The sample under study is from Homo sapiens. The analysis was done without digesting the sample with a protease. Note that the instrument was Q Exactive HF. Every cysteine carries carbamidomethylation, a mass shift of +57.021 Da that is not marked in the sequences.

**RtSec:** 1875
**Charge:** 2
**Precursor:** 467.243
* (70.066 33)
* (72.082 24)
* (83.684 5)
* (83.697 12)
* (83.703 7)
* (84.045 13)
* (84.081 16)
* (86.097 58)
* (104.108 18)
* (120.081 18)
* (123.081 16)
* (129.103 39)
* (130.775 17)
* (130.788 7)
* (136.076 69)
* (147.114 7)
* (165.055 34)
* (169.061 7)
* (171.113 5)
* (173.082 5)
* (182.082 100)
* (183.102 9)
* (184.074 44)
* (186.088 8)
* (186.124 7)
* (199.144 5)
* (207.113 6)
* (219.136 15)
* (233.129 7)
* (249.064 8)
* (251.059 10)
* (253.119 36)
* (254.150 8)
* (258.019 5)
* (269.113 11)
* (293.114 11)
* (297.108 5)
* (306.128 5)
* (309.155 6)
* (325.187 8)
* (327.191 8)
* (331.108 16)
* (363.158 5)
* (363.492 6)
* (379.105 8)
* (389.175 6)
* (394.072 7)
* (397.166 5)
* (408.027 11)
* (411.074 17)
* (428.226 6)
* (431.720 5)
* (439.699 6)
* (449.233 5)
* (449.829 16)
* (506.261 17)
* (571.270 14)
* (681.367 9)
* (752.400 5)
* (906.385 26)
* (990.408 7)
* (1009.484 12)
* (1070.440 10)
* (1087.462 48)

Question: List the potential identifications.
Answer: GKNQPGVAY - confident, 98%

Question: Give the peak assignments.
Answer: 182.082 (y1 +Y); 253.119 (y2 +A); 506.261 (y5 +PGV); 186.124 (b2 +GK); 428.226 (b4 +NQ); 681.367 (b7 +PGV); 752.400 (b8 +A); 254.150 (internal-PGV); 325.187 (internal-PGVA); 70.066 (P immonium); 72.082 (V immonium); 84.045 (Q-NH3 immonium); 84.081 (K-NH3 immonium); 136.076 (Y immonium)

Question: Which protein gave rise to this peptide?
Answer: SPRY domain-containing SOCS box protein 4 (SPSB4, Q96A44), residues 153 to 161.

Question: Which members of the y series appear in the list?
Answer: y1, y2 and y5.

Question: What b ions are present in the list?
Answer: b2, b4, b7 and b8.

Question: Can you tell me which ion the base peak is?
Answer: You are looking at y1 at m/z 182.082, which corresponds to the last residue (Y), charge 1+.